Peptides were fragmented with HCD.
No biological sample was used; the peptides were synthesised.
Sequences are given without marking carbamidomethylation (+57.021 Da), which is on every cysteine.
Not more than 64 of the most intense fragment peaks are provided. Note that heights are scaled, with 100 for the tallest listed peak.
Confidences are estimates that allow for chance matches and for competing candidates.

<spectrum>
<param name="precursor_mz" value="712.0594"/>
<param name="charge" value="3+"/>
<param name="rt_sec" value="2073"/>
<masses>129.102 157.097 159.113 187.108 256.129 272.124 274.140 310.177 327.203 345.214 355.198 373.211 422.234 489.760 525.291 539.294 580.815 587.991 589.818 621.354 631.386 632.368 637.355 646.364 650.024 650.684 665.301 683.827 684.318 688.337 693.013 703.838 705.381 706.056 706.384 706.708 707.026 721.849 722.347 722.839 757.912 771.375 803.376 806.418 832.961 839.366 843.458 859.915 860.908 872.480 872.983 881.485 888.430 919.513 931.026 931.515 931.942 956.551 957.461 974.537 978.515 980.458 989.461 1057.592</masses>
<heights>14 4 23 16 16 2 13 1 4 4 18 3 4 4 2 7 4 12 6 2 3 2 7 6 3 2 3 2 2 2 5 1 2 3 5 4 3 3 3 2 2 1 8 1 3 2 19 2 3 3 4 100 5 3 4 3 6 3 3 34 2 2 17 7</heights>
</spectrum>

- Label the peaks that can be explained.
  631.386  y6
843.458  y8
422.234  y8++
956.551  y9
1057.592  y10
832.961  y16++
881.485  y17++
931.026  y18++
974.537  y19++
650.024  y19+++
187.108  b2
274.140  b3
373.211  b4
978.515  b10
489.760  b10++
539.294  b11++
589.818  b12++
646.364  b13++
872.983  b17++
129.102  y1-H2O
872.480  y17-H2O++
256.129  b3-H2O
355.198  b4-H2O
580.815  b12-H2O++
637.355  b13-H2O++
159.113  a2
345.214  a4
706.056  p-H2O+++
706.384  p-NH3+++

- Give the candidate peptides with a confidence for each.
  SVSVPGARSHVTLPDLQAATK
Conf.: 0.99